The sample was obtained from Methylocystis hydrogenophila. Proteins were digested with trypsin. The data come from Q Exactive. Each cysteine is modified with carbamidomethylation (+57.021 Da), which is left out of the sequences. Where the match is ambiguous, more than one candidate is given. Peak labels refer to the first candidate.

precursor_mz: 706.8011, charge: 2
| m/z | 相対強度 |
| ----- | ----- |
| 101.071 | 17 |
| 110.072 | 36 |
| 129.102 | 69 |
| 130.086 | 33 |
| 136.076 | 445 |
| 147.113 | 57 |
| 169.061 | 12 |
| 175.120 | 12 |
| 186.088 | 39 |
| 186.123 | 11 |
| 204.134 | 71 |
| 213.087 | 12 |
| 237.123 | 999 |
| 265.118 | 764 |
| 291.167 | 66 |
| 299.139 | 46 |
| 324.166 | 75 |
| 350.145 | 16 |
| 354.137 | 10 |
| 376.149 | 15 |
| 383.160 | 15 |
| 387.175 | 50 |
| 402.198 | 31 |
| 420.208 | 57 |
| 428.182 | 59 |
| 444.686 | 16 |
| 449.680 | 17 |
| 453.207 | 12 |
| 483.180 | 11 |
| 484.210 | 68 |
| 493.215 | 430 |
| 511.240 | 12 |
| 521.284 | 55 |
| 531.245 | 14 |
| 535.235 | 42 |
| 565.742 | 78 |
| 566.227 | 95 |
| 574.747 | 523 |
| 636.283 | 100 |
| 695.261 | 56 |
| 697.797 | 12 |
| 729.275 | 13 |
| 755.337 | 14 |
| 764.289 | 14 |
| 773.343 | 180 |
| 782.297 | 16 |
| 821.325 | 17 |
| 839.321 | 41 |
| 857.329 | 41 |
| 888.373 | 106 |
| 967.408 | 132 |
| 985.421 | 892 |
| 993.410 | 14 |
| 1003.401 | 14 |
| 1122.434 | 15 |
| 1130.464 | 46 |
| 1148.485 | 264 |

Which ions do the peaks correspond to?
237.123 (a2); 985.421 (y9); 265.118 (b2); 574.747 (y10^2); 136.076 (imm. Y); 493.215 (y9^2); 1148.485 (y10); 773.343 (y7); 967.408 (y9-H2O); 888.373 (y8); 636.283 (y6); 565.742 (y10-H2O^2); 204.134 (y2); 129.102 (y1-H2O); 484.210 (y9-H2O^2); 291.167 (y3); 428.182 (b3); 147.113 (y1); 420.208 (y4); 695.261 (int. PDHTDE); 387.175 (y7^2); 535.235 (y5); 110.072 (imm. H); 130.086 (y1-NH3); 402.198 (y4-H2O); 444.686 (y8^2); 350.145 (int. PDH); 376.149 (int. YPD); 1122.434 (b9); 755.337 (y7-H2O); 213.087 (int. PD); 697.797 (p-H2O^2); 483.180 (int. HTDE); 186.123 (y2-H2O)

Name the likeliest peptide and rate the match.
TYYPDHTDESGK (99%)

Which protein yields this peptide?
EVE domain-containing protein (F7D13_05220, A0ABX6EHQ2, Methylocystis rosea), residues 69 to 80 (other genes whose proteins hold it: 1).